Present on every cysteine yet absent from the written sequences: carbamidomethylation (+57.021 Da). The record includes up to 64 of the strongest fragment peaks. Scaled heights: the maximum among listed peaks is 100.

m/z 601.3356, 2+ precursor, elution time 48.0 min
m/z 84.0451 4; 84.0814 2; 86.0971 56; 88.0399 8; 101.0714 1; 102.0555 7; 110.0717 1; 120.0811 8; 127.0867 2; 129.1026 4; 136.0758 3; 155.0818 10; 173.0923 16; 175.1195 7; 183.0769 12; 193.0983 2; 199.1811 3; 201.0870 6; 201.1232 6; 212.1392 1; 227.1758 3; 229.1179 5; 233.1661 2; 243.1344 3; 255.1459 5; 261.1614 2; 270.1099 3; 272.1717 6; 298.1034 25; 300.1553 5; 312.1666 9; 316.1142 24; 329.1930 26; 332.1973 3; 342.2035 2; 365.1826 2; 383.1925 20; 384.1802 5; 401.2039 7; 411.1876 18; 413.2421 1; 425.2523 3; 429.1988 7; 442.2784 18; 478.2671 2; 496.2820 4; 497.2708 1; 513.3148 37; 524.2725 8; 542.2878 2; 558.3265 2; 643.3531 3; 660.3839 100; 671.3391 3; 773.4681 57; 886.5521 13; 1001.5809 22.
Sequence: EADLLFALGPR
Reliability: 0.99
Competing matches: none close
Elemental formula: C55H88N14O16
Error: +5.3 ppm
Share of listed intensity explained: 91%
Cleavages seen: 9 of 10
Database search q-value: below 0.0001
Measured neutral mass: 1200.657 Da
Residues the ladder does not order: E1-A2
Peak labels: {"y6+": 660.3839, "y7+": 773.4681, "L/I immonium": 86.0971, "y5+": 513.3148, "y3+": 329.1930, "b3-H2O+": 298.1034, "b3+": 316.1142, "y9+": 1001.5809, "b4-H2O+": 411.1876, "y4+": 442.2784, "a2+": 173.0923, "y8+": 886.5521, "b2-H2O+": 183.0769, "int(GP)": 155.0818, "y3-NH3+": 312.1666, "D immonium": 88.0399, "b5-H2O+": 524.2725, "F immonium": 120.0811, "a1+": 102.0555, "b4+": 429.1988, "y1+": 175.1195, "a4+": 401.2039, "y2+": 272.1717, "int(DL-CO)": 201.1232, "b2+": 201.0870, "y2-NH3+": 255.1459, "int(DL)": 229.1179, "int(ADL)": 300.1553, "E-H2O immonium": 84.0451, "int(LL)": 227.1758, "int(LL-CO)": 199.1811, "y4-NH3+": 425.2523, "b6-H2O+": 671.3391, "int(LFA)": 332.1973, "y6-NH3+": 643.3531, "int(LF-CO)": 233.1661, "int(DLL)": 342.2035, "int(LF)": 261.1614, "b5+": 542.2878, "int(GP-CO)": 127.0867, "int(ADLL)": 413.2421}

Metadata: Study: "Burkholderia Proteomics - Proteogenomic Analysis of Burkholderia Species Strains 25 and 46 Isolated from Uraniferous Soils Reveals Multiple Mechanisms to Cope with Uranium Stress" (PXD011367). Sample origin: Burkholderia sp. H5.7(2011). Experimental condition: strain: SRS-46; genome: SAMN08567954; material: cells; treatment: untreated (no uranium); dose: 0 µM uranium; time: 1 day; medium: 4 M medium with 0.04% yeast extract. Proteins were digested with trypsin. Data acquired on Q Exactive.